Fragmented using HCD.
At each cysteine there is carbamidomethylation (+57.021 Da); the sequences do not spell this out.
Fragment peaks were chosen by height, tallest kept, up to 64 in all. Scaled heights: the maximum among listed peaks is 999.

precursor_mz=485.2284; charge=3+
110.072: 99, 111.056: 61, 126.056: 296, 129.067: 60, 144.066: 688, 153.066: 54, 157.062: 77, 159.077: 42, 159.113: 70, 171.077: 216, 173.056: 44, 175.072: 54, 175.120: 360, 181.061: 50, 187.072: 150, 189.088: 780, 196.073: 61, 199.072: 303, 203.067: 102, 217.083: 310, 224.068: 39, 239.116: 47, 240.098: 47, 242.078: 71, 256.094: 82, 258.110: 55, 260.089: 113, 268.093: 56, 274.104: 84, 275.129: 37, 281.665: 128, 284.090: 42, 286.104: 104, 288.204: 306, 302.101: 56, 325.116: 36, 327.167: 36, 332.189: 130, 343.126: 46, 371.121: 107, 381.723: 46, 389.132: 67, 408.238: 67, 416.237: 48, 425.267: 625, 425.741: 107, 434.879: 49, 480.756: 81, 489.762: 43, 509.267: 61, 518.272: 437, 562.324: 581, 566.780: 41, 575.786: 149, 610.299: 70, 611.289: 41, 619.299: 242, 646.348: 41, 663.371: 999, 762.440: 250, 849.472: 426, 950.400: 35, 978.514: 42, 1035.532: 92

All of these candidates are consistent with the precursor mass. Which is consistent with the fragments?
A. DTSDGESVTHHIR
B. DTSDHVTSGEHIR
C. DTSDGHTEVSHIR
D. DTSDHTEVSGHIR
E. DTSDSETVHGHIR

Answer: A (DTSDGESVTHHIR).

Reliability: high, 99%
Fragment matches:
175.120 → y1
288.204 → y2
425.267 → y3
562.324 → y4
281.665 → y4^2
663.371 → y5
332.189 → y5^2
762.440 → y6
381.723 → y6^2
849.472 → y7
978.514 → y8
489.762 → y8^2
1035.532 → y9
518.272 → y9^2
575.786 → y10^2
619.299 → y11^2
217.083 → b2
408.238 → y3-NH3
646.348 → y5-NH3
416.237 → y7-H2O^2
480.756 → y8-H2O^2
509.267 → y9-H2O^2
566.780 → y10-H2O^2
610.299 → y11-H2O^2
199.072 → b2-H2O
286.104 → b3-H2O
189.088 → a2
159.077 → int GE-CO
173.056 → int DG
175.072 → int SD-CO
187.072 → int GE
203.067 → int SD
239.116 → int TH
242.078 → int SDG-H2O
256.094 → int GES-H2O
260.089 → int SDG
274.104 → int GES
275.129 → int HH
284.090 → int DGE-H2O
302.101 → int DGE
389.132 → int SDGE
110.072 → imm(H)